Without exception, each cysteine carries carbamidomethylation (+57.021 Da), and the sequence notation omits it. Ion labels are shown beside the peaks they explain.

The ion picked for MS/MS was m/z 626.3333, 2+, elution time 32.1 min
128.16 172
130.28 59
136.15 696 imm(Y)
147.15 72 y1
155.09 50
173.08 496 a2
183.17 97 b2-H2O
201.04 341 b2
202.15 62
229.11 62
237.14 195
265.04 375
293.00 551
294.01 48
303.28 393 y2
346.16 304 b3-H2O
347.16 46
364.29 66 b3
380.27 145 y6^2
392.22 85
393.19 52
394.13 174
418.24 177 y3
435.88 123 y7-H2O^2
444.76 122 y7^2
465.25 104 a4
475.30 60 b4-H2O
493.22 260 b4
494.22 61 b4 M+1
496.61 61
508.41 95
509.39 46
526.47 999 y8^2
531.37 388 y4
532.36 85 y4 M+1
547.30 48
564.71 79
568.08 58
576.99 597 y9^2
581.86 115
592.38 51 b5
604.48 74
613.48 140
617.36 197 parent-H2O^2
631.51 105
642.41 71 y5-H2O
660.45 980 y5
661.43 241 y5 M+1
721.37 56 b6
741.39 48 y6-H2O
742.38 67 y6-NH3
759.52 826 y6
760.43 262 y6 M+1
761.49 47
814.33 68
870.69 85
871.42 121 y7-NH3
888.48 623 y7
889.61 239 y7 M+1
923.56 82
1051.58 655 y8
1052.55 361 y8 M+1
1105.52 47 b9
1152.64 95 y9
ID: VTYEVEIDRK
Match probability: 0.99
Modified residues: none
Elemental formula: C55H90N14O19
Error: +1.1 ppm
Bond coverage: 9 of 9
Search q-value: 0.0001
Observed mass: 1250.652 Da
Order taken from the database: none

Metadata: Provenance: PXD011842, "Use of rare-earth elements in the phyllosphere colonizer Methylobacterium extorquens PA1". This sample is of Methylorubrum extorquens PA1 origin. Sample conditions: strain: PA1; material: bacterial cells; setting: in planta (Arabidopsis thaliana phyllosphere). The peptides come from proteins digested with trypsin. How were the spectra acquired? On Orbitrap Fusion, using HCD. Fragments were measured at unit resolution, so match them within 0.5 m/z.